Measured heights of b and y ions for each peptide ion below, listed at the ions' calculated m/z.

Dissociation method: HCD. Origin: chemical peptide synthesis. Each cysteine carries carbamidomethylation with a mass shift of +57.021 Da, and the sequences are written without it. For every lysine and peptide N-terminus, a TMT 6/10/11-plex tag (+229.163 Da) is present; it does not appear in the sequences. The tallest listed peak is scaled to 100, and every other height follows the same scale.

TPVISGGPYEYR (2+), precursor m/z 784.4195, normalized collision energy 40
(175.119 : 51) [y1],
(331.218 : 100) [b1],
(338.182 : 93) [y2],
(428.271 : 3) [b2],
(467.225 : 4) [y3],
(527.339 : 38) [b3],
(630.288 : 2) [y4],
(640.423 : 19) [b4],
(727.341 : 7) [y5],
(727.455 : 7) [b5],
(841.384 : 5) [y7],
(928.416 : 26) [y8],
(1041.500 : 18) [y9],
(1101.614 : 2) [b9],
(1140.568 : 7) [y10],
(1230.657 : 2) [b10],
(1237.621 : 49) [y11]

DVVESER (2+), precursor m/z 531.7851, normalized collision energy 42
(175.119 : 100) [y1],
(304.162 : 8) [y2],
(345.197 : 57) [b1],
(391.194 : 39) [y3],
(444.266 : 58) [b2],
(520.236 : 9) [y4],
(543.334 : 56) [b3],
(619.305 : 14) [y5],
(672.377 : 56) [b4],
(718.373 : 54) [y6],
(759.409 : 21) [b5],
(888.451 : 14) [b6]

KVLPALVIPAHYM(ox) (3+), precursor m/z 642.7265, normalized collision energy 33
(166.053 : 12) [y1],
(294.218 : 6) [b1^2+],
(317.636 : 3) [y5^2+],
(329.117 : 27) [y2],
(343.752 : 23) [b2^2+],
(400.294 : 72) [b3^2+],
(448.820 : 4) [b4^2+],
(466.175 : 16) [y3],
(484.339 : 24) [b5^2+],
(540.881 : 62) [b6^2+],
(590.415 : 100) [b7^2+],
(634.265 : 30) [y5],
(646.957 : 81) [b8^2+],
(686.497 : 4) [b2],
(695.484 : 3) [b9^2+],
(731.002 : 14) [b10^2+],
(747.349 : 5) [y6],
(799.581 : 8) [b3],
(846.418 : 3) [y7],
(959.502 : 4) [y8],
(1080.755 : 4) [b6],
(1127.592 : 10) [y10],
(1179.823 : 6) [b7],
(1292.907 : 7) [b8],
(1460.997 : 3) [b10]

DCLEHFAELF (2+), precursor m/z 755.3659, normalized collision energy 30
(166.086 : 1) [y1],
(279.170 : 2) [y2],
(345.197 : 1) [b1],
(442.710 : 42) [b5^2+],
(516.245 : 30) [b6^2+],
(551.763 : 38) [b7^2+],
(616.284 : 100) [b8^2+],
(618.312 : 2) [b3],
(672.826 : 26) [b9^2+],
(747.354 : 13) [b4],
(763.377 : 1) [y6],
(884.413 : 9) [b5],
(1031.482 : 2) [b6],
(1102.519 : 1) [b7]

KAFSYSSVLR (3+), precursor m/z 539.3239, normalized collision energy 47
(175.119 : 100) [y1],
(288.203 : 11) [y2],
(294.218 : 28) [b1^2+],
(329.736 : 12) [b2^2+],
(387.271 : 6) [y3],
(403.270 : 26) [b3^2+],
(446.786 : 47) [b4^2+],
(474.303 : 6) [y4],
(528.318 : 20) [b5^2+],
(561.336 : 12) [y5],
(571.834 : 19) [b6^2+],
(587.428 : 10) [b1],
(615.350 : 4) [b7^2+],
(658.465 : 4) [b2],
(724.399 : 5) [y6],
(805.534 : 3) [b3],
(811.431 : 7) [y7],
(892.566 : 4) [b4],
(958.499 : 6) [y8],
(1029.536 : 8) [y9]

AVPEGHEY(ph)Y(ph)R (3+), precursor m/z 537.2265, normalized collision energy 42
(175.119 : 12) [y1],
(301.207 : 46) [b1],
(400.276 : 100) [b2],
(410.729 : 5) [b6^2+],
(418.149 : 4) [y2],
(464.144 : 19) [y5^2+],
(475.251 : 4) [b7^2+],
(492.654 : 7) [y6^2+],
(497.328 : 2) [b3],
(596.766 : 2) [b8^2+],
(605.702 : 6) [y8^2+],
(626.371 : 18) [b4],
(661.178 : 18) [y3],
(683.393 : 25) [b5],
(790.221 : 12) [y4],
(927.280 : 2) [y5],
(984.301 : 4) [y6],
(1210.397 : 2) [y8]

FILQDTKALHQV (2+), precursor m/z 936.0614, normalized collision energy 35
(246.145 : 12) [y2],
(377.239 : 100) [b1],
(383.204 : 38) [y3],
(490.323 : 73) [b2],
(496.288 : 6) [y4],
(567.325 : 5) [y5],
(603.407 : 44) [b3],
(652.903 : 37) [b7^2+],
(688.421 : 91) [b8^2+],
(731.465 : 45) [b4],
(744.963 : 94) [b9^2+],
(813.493 : 100) [b10^2+],
(846.492 : 70) [b5],
(877.522 : 47) [b11^2+],
(924.583 : 12) [y6],
(947.540 : 11) [b6],
(1025.630 : 37) [y7],
(1140.657 : 11) [y8],
(1268.716 : 13) [y9],
(1304.798 : 14) [b7],
(1375.835 : 19) [b8],
(1381.800 : 23) [y10],
(1488.919 : 14) [b9],
(1494.884 : 12) [y11]

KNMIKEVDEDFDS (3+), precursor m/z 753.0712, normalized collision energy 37
(106.050 : 22) [y1],
(221.077 : 41) [y2],
(294.218 : 37) [b1^2+],
(351.239 : 44) [b2^2+],
(416.759 : 67) [b3^2+],
(473.301 : 33) [b4^2+],
(587.428 : 26) [b1],
(651.930 : 22) [b5^2+],
(716.452 : 48) [b6^2+],
(765.986 : 11) [b7^2+],
(823.499 : 67) [b8^2+],
(832.512 : 22) [b3],
(888.021 : 19) [b9^2+],
(945.534 : 100) [b10^2+],
(1312.611 : 7) [y9]

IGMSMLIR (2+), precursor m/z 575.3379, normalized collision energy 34
(175.119 : 100) [y1],
(288.203 : 4) [y2],
(343.254 : 31) [b1],
(400.276 : 8) [b2],
(401.287 : 4) [y3],
(531.316 : 8) [b3],
(532.328 : 4) [y4],
(618.348 : 22) [b4],
(619.360 : 11) [y5],
(749.389 : 39) [b5],
(750.400 : 19) [y6],
(807.422 : 30) [y7],
(862.473 : 40) [b6],
(975.557 : 15) [b7]

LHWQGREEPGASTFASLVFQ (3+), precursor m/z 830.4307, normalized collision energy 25
(147.076 : 24) [y1],
(294.145 : 61) [y2],
(343.254 : 1) [b1],
(393.213 : 5) [y3],
(480.313 : 1) [b2],
(633.333 : 17) [b8^2+],
(664.366 : 1) [y6],
(745.889 : 4) [b11^2+],
(789.405 : 3) [b12^2+],
(811.435 : 4) [y7],
(839.929 : 5) [b13^2+],
(913.463 : 7) [b14^2+],
(948.981 : 13) [b15^2+],
(992.497 : 24) [b16^2+],
(1049.039 : 48) [b17^2+],
(1098.574 : 100) [b18^2+],
(1172.108 : 24) [b19^2+]

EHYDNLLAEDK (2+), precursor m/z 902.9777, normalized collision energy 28
(359.213 : 49) [b1],
(376.276 : 100) [y1],
(444.706 : 3) [b5^2+],
(459.279 : 15) [y6^2+],
(491.303 : 26) [y2],
(496.272 : 43) [b2],
(501.248 : 3) [b6^2+],
(620.345 : 21) [y3],
(659.335 : 17) [b3],
(691.382 : 38) [y4],
(723.875 : 10) [y10^2+],
(774.362 : 57) [b4],
(804.466 : 31) [y5],
(888.405 : 33) [b5],
(917.551 : 14) [y6],
(1001.489 : 32) [b6],
(1031.593 : 38) [y7],
(1114.573 : 27) [b7],
(1146.620 : 25) [y8],
(1185.610 : 15) [b8],
(1309.684 : 23) [y9],
(1314.653 : 12) [b9],
(1429.680 : 28) [b10],
(1446.743 : 17) [y10]

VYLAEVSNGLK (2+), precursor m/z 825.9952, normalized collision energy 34
(329.239 : 100) [b1],
(376.276 : 71) [y1],
(489.360 : 11) [y2],
(492.302 : 70) [b2],
(546.381 : 29) [y3],
(605.386 : 58) [b3],
(660.424 : 22) [y4],
(676.423 : 38) [b4],
(747.456 : 58) [y5],
(805.466 : 64) [b5],
(846.525 : 36) [y6],
(904.534 : 31) [b6],
(975.567 : 24) [y7],
(991.566 : 10) [b7],
(1046.604 : 37) [y8],
(1105.609 : 7) [b8],
(1159.688 : 20) [y9],
(1162.631 : 8) [b9],
(1275.715 : 9) [b10],
(1322.752 : 35) [y10]